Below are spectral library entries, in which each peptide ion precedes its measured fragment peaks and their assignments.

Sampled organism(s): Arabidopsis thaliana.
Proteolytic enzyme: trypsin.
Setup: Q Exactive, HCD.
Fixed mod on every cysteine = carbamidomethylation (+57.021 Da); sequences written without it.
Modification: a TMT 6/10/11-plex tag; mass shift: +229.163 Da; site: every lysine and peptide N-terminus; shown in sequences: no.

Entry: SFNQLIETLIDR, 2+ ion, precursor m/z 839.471
115.087 ... 5
116.070 ... 5
120.081 ... 15 <immonium F>
136.075 ... 40
145.061 ... 5
157.108 ... 5 <y1-H2O>
158.092 ... 8 <y1-NH3>
171.113 ... 7
173.091 ... 5
175.118 ... 100 <y1>
176.160 ... 7
183.150 ... 7
188.158 ... 7
200.103 ... 6
201.123 ... 7
211.143 ... 9
216.099 ... 6
221.090 ... 6
226.710 ... 71
226.741 ... 17
230.169 ... 82 <intact tag>
241.154 ... 7
248.179 ... 9
255.110 ... 6
273.118 ... 13 <y2-NH3>
273.153 ... 6
282.180 ... 8
289.207 ... 13 <a1>
317.199 ... 30 <b1>
326.172 ... 9
341.172 ... 8
348.218 ... 10
357.221 ... 11
369.165 ... 6
376.274 ... 52
392.745 ... 7
403.223 ... 5 <y3>
410.230 ... 14
436.275 ... 8 <a2>
450.254 ... 11
452.206 ... 7
464.268 ... 13 <b2>
491.297 ... 5
505.316 ... 39
513.324 ... 11
531.787 ... 11
560.301 ... 14 <b3-H2O>
570.356 ... 6
578.314 ... 18 <b3>
583.927 ... 5
594.811 ... 6
595.334 ... 7
596.354 ... 11
603.317 ... 10
614.367 ... 24
617.361 ... 25 <y5>
618.401 ... 47
678.375 ... 10 <a4>
694.348 ... 7
703.362 ... 46
706.368 ... 43 <b4>
713.446 ... 25
717.471 ... 28
746.399 ... 9 <y6>
784.480 ... 23
802.482 ... 20
817.446 ... 7
819.448 ... 40 <b5>
830.528 ... 7
830.965 ... 17 <p-NH3²⁺>
831.455 ... 15 <p-NH3²⁺ iso1>
859.495 ... 8 <y7>
899.501 ... 85
917.578 ... 30
932.541 ... 16 <b6>
972.571 ... 9 <y8>
973.560 ... 7 <y8 iso1>
1016.650 ... 21
1061.580 ... 19 <b7>
1062.572 ... 29
1100.635 ... 6 <y9>
1119.592 ... 12
1144.620 ... 8 <b8-H2O>
1162.636 ... 11 <b8>
1188.630 ... 9
1206.627 ... 9
1214.672 ... 10 <y10>
1215.678 ... 11 <y10 iso1>
1361.758 ... 11 <y11>
1362.736 ... 8
1449.774 ... 7
1503.806 ... 14 <b11>
1505.806 ... 9
1519.802 ... 8
1520.812 ... 40
1522.821 ... 32
1524.835 ... 14
Chance of being right: 99%

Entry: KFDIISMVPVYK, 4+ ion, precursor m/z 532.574
120.080 ... 12 <immonium F>
134.742 ... 5
136.075 ... 17 <immonium Y>
162.530 ... 4
169.133 ... 36 <int. VP-CO>
197.129 ... 8 <int. VP>
226.706 ... 33
226.739 ... 22
230.170 ... 16 <intact tag>
279.063 ... 5
363.216 ... 5
364.392 ... 6
368.232 ... 11 <y4²⁺>
376.273 ... 38 <y1>
424.763 ... 7
425.264 ... 77 <b3²⁺>
438.004 ... 4
481.514 ... 5
481.805 ... 29 <b4²⁺>
491.274 ... 5
524.350 ... 14
538.346 ... 41 <b5²⁺>
539.337 ... 85 <y2>
567.866 ... 9
568.373 ... 11
571.362 ... 5
572.362 ... 9
572.857 ... 63 <b6-H2O²⁺>
581.364 ... 5
581.864 ... 100 <b6²⁺>
633.382 ... 11
638.392 ... 39
638.877 ... 13 <b7-NH3²⁺>
647.386 ... 19 <b7²⁺>
696.918 ... 5 <b8²⁺>
697.419 ... 8 <b8²⁺ iso1>
735.457 ... 35 <y4>
736.473 ... 10
962.602 ... 9 <b4>
Chance of being right: 99%

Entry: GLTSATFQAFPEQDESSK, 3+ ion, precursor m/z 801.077
110.071 ... 6
112.075 ... 3
120.080 ... 100 <immonium F>
120.091 ... 3
136.076 ... 4
148.890 ... 2
155.082 ... 3
159.091 ... 2
165.102 ... 6
175.119 ... 7
176.160 ... 3
188.159 ... 2
199.107 ... 12 <int. PE-CO>
200.104 ... 5 <int. QA>
212.103 ... 2
221.128 ... 6 <int. TF-CO>
226.118 ... 2
226.703 ... 11
226.736 ... 11
227.102 ... 18 <int. PE>
230.169 ... 39 <intact tag>
242.112 ... 2
244.129 ... 3
248.179 ... 63
249.123 ... 4 <int. TF>
276.133 ... 15 <int. FQ>
288.203 ... 3
301.204 ... 4
315.260 ... 3
321.194 ... 5
355.161 ... 6 <int. PEQ>
356.110 ... 3
371.717 ... 19
376.274 ... 25 <y1>
377.182 ... 3 <int. TFQ>
380.723 ... 6
393.236 ... 3
400.274 ... 5 <b2>
431.755 ... 4
445.247 ... 10
452.728 ... 4 <y6-H2O²⁺>
454.245 ... 3
463.307 ... 18 <y2>
470.187 ... 6 <int. PEQD>
472.295 ... 8
473.320 ... 3
490.759 ... 3
498.331 ... 2
501.322 ... 8 <b3>
509.780 ... 3
543.334 ... 12
549.325 ... 2
550.337 ... 29 <y3>
553.805 ... 8
567.270 ... 3
570.344 ... 5 <b4-H2O>
571.351 ... 5
574.779 ... 10 <y8²⁺>
588.353 ... 12 <b4>
631.396 ... 4 <a5>
656.418 ... 7
658.412 ... 3
659.390 ... 30 <b5>
661.370 ... 7 <y4-H2O>
678.367 ... 3
679.380 ... 22 <y4>
716.425 ... 6
722.371 ... 3
732.433 ... 5 <a6>
742.426 ... 30 <b6-H2O>
758.909 ... 6
759.419 ... 7
760.438 ... 58 <b6>
792.453 ... 2
794.408 ... 21 <y5>
879.511 ... 5 <a7>
889.503 ... 7 <b7-H2O>
904.465 ... 3
905.436 ... 6 <y6-NH3>
907.501 ... 24 <b7>
908.516 ... 12 <b7 iso1>
909.506 ... 3 <b7 iso2>
922.458 ... 11 <y6>
923.477 ... 8 <y6 iso1>
924.520 ... 5
937.464 ... 3
1004.498 ... 4
1007.582 ... 5
1033.491 ... 3 <y7-H2O>
1035.562 ... 23 <b8>
1051.513 ... 7 <y7>
1052.495 ... 3
1106.598 ... 17 <b9>
1115.628 ... 3
1148.557 ... 48 <y8>
1253.674 ... 5 <b10>
1254.655 ... 4
1295.633 ... 5 <y9>
1366.688 ... 3
1446.714 ... 4
Chance of being right: 99%